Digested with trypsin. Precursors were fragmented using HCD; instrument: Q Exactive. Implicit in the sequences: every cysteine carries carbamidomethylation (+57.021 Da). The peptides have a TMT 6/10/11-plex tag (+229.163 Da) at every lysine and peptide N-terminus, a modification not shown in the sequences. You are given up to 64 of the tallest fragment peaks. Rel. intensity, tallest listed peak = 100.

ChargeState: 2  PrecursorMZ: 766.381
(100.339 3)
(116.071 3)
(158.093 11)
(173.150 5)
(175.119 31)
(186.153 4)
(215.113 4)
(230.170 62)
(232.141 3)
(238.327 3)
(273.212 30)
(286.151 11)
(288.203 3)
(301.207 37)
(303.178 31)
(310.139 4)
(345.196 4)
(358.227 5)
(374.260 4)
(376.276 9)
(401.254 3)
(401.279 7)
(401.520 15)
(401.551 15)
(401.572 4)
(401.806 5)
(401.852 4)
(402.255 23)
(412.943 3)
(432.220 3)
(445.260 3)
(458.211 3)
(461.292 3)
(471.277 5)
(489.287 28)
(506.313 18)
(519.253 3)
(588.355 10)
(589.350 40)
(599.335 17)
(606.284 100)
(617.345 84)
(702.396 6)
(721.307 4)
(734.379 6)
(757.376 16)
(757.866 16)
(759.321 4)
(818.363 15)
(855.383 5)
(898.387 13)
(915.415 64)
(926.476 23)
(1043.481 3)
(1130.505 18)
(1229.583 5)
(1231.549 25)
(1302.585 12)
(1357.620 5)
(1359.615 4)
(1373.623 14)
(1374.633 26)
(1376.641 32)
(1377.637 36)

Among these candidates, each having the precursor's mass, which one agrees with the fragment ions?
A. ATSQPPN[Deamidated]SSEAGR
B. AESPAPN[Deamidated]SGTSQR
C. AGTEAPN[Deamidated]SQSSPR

A
Count the b and y ions that match: 19 for A, 6 for B and 5 for C.

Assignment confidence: high, 99%
Ion assignments:
  158.093 y_1-NH3
  175.119 y_1
  215.113 y_2-NH3
  230.170 tag ion
  232.141 y_2
  273.212 a_1
  286.151 y_3-NH3
  301.207 b_1
  303.178 y_3
  310.139 internal PPN[Deamidated]
  374.260 a_2
  402.255 b_2
  432.220 y_4
  458.211 y_9 2+
  461.292 a_3
  471.277 b_3-H2O
  489.287 b_3
  519.253 y_5
  589.350 a_4
  599.335 b_4-H2O
  606.284 y_6
  617.345 b_4
  721.307 y_7
  757.376 precursor-H2O 2+
  757.866 precursor-NH3 2+
  818.363 y_8
  898.387 y_9-NH3
  915.415 y_9
  926.476 b_7
  1043.481 y_10
  1130.505 y_11
  1229.583 b_10
  1231.549 y_12